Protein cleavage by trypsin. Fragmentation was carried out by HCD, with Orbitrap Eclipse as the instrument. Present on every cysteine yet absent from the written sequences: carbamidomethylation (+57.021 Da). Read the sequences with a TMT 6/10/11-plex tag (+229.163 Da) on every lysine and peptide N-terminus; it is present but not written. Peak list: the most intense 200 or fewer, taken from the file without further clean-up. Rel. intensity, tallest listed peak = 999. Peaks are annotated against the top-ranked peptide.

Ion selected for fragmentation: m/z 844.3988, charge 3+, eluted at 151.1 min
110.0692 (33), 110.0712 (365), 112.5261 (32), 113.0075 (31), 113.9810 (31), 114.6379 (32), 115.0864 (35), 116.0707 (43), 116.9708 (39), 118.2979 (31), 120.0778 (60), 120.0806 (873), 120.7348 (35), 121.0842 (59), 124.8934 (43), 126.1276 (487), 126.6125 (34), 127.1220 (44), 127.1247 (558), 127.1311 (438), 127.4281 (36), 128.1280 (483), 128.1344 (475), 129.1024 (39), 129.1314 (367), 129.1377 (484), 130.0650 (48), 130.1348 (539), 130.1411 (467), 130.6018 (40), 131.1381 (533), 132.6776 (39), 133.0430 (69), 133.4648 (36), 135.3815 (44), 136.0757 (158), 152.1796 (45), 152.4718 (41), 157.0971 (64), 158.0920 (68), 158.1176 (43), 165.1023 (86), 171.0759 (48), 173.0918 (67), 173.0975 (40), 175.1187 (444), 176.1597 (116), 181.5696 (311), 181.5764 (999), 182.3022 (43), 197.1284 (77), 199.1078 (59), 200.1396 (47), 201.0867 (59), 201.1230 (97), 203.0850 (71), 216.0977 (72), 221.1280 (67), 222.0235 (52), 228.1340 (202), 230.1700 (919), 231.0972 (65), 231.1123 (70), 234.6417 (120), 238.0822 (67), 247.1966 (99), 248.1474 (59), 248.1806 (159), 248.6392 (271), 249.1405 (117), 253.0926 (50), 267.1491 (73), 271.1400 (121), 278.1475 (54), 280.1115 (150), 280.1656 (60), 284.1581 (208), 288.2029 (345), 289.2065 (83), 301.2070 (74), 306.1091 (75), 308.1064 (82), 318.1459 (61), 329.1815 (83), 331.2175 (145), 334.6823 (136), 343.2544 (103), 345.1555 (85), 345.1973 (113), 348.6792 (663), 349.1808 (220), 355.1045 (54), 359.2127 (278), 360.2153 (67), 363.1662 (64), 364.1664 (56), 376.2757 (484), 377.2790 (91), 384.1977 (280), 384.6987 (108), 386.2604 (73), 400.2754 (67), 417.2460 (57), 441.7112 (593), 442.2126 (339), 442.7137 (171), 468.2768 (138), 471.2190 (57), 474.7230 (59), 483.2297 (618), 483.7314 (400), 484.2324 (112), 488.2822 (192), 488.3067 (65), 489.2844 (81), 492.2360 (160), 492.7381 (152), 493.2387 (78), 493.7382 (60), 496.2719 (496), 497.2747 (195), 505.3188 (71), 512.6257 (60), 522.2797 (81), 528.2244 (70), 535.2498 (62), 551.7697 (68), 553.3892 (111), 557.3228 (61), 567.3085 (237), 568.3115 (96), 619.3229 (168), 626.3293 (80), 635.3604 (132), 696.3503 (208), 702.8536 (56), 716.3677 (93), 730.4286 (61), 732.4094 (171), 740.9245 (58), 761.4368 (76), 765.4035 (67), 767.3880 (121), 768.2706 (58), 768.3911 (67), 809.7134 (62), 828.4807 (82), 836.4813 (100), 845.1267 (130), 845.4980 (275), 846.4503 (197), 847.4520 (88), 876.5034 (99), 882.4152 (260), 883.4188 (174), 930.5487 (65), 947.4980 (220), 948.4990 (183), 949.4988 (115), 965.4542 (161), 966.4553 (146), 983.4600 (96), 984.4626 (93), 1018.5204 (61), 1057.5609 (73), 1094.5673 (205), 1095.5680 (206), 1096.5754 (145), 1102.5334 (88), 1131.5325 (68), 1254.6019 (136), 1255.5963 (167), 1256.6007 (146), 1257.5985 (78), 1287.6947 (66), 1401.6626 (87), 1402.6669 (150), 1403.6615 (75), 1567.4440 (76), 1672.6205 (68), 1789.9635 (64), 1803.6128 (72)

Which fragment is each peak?
y1 +R (175.1187); y2 +I (288.2029); y3 +E (417.2460); y4 +A (488.2822); y5 +M (619.3229); y6 +L (732.4094); y7 +N (846.4503); y8 +T (947.4980); y9 +F (1094.5673); y10 +C (1254.6019); y11 +F (1401.6626); b1 +E (359.2127); b2 +H (496.2719); b2++ (248.6392); b3 +A (567.3085); b3++ (284.1581); b4 +E (696.3503); b4++ (348.6792); b5 +A (767.3880); b5++ (384.1977); b6 +D (882.4152); b6++ (441.7112); b7 +T (983.4600); b7++ (492.2360); y1-NH3 (158.0920); b7-H2O (965.4542); b7-H2O++ (483.2297); a1 (331.2175); a2 (468.2768); AE-CO internal (173.0918); NL-CO internal (200.1396); AE internal (201.0867); MA internal (203.0850); TN internal (216.0977); NL internal (228.1340); FC-CO internal (280.1115); FC internal (308.1064); TNL internal (329.1815); FTN-H2O internal (345.1555); FTN internal (363.1662); imm. H (110.0712); imm. F (120.0806); imm. C(cam) (133.0430); cleaved tag (230.1700); reporter ion (126.1276); reporter ion (127.1220); reporter ion (127.1247); reporter ion (127.1311); reporter ion (128.1280); reporter ion (128.1344); reporter ion (129.1314); reporter ion (129.1377); reporter ion (130.1348); reporter ion (130.1411); reporter ion (131.1381); imm. F 13C (121.0842); b2++ 13C (249.1405); y2 13C (289.2065); b4++ 13C (349.1808); b1 13C (360.2153); b5++ 13C (384.6987); b6++ 13C (442.2126); b6++ 13C2 (442.7137); b7-H2O++ 13C (483.7314); b7-H2O++ 13C2 (484.2324); y4 13C (489.2844); b7++ 13C (492.7381); b7++ 13C2 (493.2387); b7++ 13C3 (493.7382); b2 13C (497.2747); b3 13C (568.3115); b5 13C (768.3911); y7 13C (847.4520); b6 13C (883.4188); y8 13C (948.4990); y8 13C2 (949.4988); b7-H2O 13C (966.4553); b7 13C (984.4626); y9 13C (1095.5680); y9 13C2 (1096.5754); y10 13C (1255.5963); y10 13C2 (1256.6007); y10 13C3 (1257.5985)

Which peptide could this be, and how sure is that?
{"EHAEADTFFCFTNLMAEIR": "99%"}

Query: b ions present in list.
b1, b2, b3, b4, b5, b6 and b7.